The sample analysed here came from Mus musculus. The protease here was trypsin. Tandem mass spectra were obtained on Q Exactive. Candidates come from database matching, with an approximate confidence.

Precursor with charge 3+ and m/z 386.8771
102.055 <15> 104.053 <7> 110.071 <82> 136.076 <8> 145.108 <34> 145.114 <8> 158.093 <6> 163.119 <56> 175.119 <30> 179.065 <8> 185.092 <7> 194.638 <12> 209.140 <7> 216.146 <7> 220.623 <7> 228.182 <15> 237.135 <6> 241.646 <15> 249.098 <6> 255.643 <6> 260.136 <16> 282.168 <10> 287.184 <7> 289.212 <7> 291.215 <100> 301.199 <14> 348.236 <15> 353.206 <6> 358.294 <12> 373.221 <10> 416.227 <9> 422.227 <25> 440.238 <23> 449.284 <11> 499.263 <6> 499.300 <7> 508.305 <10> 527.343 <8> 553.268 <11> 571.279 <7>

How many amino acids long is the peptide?
It contains 8 residues.

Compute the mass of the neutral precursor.
Using (m/z − 1.00728) × 3, the mass is 1157.609 Da.

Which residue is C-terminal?
That is lysine (K).

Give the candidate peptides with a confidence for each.
1) [iTRAQ4plex]-HASMAEPK[iTRAQ4plex] | confident

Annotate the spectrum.
imm. E = 102.055, imm. M = 104.053, imm. H = 110.071, whole tag = 145.108, y2(2+) = 194.638, b3(2+) = 220.623, b1 = 282.168, y1 = 291.215, b2 = 353.206, b3-H2O = 422.227, b3 = 440.238, y3-H2O = 499.300, b4-H2O = 553.268, b4 = 571.279

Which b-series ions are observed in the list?
b1, b2, b3 and b4.

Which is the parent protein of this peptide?
Beta-2-microglobulin (B2m, P01887), residues 104 to 111.

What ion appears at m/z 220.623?
It is b3(2+) at m/z 220.623: the first 3 residues (HAS), charge 2+.